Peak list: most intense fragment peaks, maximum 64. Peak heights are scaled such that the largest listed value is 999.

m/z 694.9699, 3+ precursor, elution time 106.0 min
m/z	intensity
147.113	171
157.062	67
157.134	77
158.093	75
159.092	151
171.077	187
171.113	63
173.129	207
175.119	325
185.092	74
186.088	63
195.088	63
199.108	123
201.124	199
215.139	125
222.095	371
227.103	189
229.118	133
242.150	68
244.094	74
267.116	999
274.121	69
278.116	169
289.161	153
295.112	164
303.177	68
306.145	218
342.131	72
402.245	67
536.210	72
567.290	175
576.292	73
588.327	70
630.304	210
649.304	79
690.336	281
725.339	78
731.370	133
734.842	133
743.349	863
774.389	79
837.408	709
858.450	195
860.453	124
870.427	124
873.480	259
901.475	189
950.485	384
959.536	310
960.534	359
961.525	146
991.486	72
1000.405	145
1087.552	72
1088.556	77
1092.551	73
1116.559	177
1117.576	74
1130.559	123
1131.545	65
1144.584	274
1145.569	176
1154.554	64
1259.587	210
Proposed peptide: MYSTDPEN(deam)GHIFNC(cam)IQR (almost certain)
Mods: deamidation on N8 and carbamidomethylation on C14 | Calculated monoisotopic mass: 2081.8935 Da | Error: -2.7 ppm | Matched intensity: 49% | Taxon: Homo sapiens
Peak identities:
158.09,y1-NH3
175.12,y1
195.09,GH internal
199.11,PE-CO internal
227.10,PE internal
242.15,IQ internal
267.12,a2
274.12,C(cam)I internal
295.11,b2
303.18,y2
342.13,DPE internal
536.21,PEN(deam)GH internal
576.29,y4
630.30,y10++
690.34,y5
734.84,y12-NH3++
743.35,y12++
837.41,y6
950.49,y7
1087.55,y8
1088.56,y8 isotope
1144.58,y9
1259.59,y10

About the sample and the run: The sample was sourced from Homo sapiens. The sample: material: colon mucosa biopsy (sigmoid); clinical group: ulcerative colitis (non-inflamed tissue); method: nanoLC C18, Q Exactive Plus, positive DDA, label-free. MS/MS fragmentation: HCD.